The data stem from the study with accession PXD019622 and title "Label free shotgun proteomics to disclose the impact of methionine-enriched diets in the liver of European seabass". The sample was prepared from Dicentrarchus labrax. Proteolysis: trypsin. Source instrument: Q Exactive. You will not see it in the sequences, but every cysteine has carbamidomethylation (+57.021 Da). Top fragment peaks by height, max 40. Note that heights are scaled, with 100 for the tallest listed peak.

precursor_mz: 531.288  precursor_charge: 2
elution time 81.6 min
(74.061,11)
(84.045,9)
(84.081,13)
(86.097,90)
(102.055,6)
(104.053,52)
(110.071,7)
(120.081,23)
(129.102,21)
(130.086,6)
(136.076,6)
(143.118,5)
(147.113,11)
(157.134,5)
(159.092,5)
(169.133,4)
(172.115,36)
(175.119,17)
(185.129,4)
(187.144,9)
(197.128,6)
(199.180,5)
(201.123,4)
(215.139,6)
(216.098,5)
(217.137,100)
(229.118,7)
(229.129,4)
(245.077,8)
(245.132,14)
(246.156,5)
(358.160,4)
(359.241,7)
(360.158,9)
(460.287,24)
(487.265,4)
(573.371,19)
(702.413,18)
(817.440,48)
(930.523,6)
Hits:
1. MLDELTLAR [99%]
Theoretical neutral mass: 1060.5587 Da; Matched intensity: 77%; Bonds covered: 8 of 8; Protein: Keratin 15 (krt15, A0A8C4IKQ3); Position in protein: 215-223; Precursor neutral mass: 1060.561 Da; Order taken from the database: none
Interpreted peaks:
ion	m/z
immonium T	74.06
immonium E-H2O	84.05
immonium L/I	86.10
immonium E	102.06
immonium M	104.05
internal LA-CO	157.13
y(1)	175.12
internal LA	185.13
internal LT-CO	187.14
internal LT-H2O	197.13
internal LD-CO	201.12
internal LT	215.14
a(2)	217.14
internal LD	229.12
y(2)-NH3	229.13
internal DE	245.08
b(2)	245.13
y(2)	246.16
internal LDE	358.16
y(3)	359.24
b(3)	360.16
y(4)	460.29
y(5)	573.37
y(6)	702.41
y(7)	817.44
y(8)	930.52